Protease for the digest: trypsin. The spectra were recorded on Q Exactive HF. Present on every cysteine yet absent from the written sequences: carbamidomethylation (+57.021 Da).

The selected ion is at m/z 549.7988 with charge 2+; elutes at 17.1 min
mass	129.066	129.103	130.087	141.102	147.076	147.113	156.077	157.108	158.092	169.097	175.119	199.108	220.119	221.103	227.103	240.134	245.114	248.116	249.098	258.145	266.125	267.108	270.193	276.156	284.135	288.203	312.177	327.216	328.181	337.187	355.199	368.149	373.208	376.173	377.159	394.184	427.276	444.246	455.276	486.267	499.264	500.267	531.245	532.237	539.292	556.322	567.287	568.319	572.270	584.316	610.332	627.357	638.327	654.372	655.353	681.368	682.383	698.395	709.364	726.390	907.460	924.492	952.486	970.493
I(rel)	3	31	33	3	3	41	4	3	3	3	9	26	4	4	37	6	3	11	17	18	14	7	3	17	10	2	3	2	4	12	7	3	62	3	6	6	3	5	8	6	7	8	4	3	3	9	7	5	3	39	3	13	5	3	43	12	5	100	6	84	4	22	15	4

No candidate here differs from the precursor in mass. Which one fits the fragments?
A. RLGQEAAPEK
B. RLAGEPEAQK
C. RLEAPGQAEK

It's A: RLGQEAAPEK. Matched b and y ions per candidate: 13 for A, 3 for B and 4 for C.

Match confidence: 0.99
Peaks accounted for:
* 147.11 = y1
* 276.16 = y2
* 373.21 = y3
* 444.25 = y4
* 258.15 = y5(2+)
* 270.19 = b2
* 327.22 = b3
* 455.28 = b4
* 584.32 = b5
* 655.35 = b6
* 328.18 = b6(2+)
* 726.39 = b7
* 952.49 = b9
* 129.10 = y1-H2O
* 130.09 = y1-NH3
* 355.20 = y3-H2O
* 567.29 = b5-NH3
* 638.33 = b6-NH3
* 709.36 = b7-NH3
* 427.28 = a4
* 556.32 = a5
* 627.36 = a6
* 698.40 = a7
* 924.49 = a9
* 141.10 = int(AP-CO)
* 169.10 = int(AP)
* 199.11 = int(PE-CO)
* 227.10 = int(PE)
* 240.13 = int(AAP)